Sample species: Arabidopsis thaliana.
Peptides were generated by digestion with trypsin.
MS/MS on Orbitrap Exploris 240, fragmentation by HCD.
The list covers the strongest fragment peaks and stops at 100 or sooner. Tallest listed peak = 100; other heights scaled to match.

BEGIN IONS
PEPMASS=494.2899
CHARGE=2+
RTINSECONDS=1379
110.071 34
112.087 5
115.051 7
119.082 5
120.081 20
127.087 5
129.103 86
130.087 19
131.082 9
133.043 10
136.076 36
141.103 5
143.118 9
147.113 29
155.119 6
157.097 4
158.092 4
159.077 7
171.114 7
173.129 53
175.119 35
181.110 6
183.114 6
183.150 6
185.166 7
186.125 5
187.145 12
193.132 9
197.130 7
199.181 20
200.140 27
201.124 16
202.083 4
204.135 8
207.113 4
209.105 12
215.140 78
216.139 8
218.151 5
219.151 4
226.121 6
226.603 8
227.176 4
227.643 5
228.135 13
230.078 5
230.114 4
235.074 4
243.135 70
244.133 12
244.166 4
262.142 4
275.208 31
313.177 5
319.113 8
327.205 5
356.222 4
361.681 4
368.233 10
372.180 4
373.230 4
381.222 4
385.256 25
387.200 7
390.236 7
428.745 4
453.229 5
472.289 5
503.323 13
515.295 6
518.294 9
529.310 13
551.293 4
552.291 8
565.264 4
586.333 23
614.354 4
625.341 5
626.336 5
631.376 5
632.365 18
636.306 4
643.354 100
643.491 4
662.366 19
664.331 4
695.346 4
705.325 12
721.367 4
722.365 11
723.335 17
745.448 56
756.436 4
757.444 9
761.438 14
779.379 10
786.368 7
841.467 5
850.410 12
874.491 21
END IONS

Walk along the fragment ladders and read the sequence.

At charge 2+, a precursor m/z of 494.2899 gives a neutral mass of 986.565 Da.

Take water plus a proton (19.018) as the start and read the y series from the C-terminus:
y1 147.113: +128.095 = K
y2 275.208: +128.095 = K
y3 390.236: +115.028 = D
y4 503.323: +113.087 = L/I
y5 632.365: +129.042 = E
y6 745.448: +113.083 = L/I
y7 874.491: +129.043 = E
Mass difference, last y ion to MH+: 113.08 = L/I

b ladder, starting at 1.007 for a proton, read from the N-terminus:
b2 243.135: +242.128 = maybe E + L/I, or K + N; order not shown
b3 356.222: +113.087 = L/I
b? 841.467: +485.245 = an unassigned stretch
Last b ion to MH+ minus water: 128.09 = K

For the matched peptide, LELEIDKK, the calculated mass is 986.565 Da. The masses do not tell L from I, so that choice is not read from the ladders.

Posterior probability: 0.99
Labelled peaks: y1-H2O 129.103 | y1-NH3 130.087 | y1 147.113 | a2 215.140 | b2 243.135 | y2 275.208 | b3 356.222 | int. ELE 372.180 | y6^2+ 373.230 | y3 390.236 | y7-H2O^2+ 428.745 | y4 503.323 | y5-H2O 614.354 | y5 632.365 | y6 745.448 | b7 841.467 | y7 874.491